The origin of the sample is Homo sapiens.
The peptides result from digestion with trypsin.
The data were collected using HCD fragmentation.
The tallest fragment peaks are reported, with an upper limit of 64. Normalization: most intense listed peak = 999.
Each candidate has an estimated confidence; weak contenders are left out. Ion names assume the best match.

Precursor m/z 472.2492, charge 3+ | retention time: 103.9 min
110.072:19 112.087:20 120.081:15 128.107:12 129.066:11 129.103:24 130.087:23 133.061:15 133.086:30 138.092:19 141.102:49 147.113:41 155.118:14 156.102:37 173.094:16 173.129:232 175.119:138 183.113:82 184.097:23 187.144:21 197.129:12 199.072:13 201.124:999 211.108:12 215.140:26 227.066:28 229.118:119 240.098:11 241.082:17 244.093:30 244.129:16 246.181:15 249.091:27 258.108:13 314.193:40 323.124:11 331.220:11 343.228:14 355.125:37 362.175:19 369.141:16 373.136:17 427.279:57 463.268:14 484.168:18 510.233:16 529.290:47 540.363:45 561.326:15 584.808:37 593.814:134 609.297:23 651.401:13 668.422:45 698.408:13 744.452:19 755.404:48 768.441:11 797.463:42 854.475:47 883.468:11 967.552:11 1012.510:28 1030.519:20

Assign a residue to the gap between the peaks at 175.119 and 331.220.
Difference 156.101, in line with arginine (R) (residue mass 156.101).

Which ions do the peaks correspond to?
y1 (175.119); y2 (331.220); y5++ (343.228); y8++ (529.290); y9++ (593.814); b2 (229.118); y2-NH3 (314.193); y3-NH3 (427.279); y4-NH3 (540.363); y5-NH3 (668.422); y6-NH3 (797.463); y7-NH3++ (463.268); y9-H2O++ (584.808); b2-H2O (211.108); a2 (201.124); internal QE-H2O (240.098); internal DQ (244.093); internal QE (258.108); internal EDQ-H2O (355.125); internal EDQ (373.136); immonium R-NH3 (112.087)

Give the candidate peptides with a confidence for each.
DLEDQEQLLRR
Est. probability: 99%
Close rivals: none close

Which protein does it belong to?
DNA polymerase delta catalytic subunit (POLD1, P28340), residues 1088 to 1098.

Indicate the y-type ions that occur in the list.
y1, y2, y5, y8 and y9.

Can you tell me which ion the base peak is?
The peak at m/z 201.124 is the ion a2, which here means the first 2 residues (DL), charge 1+, minus CO.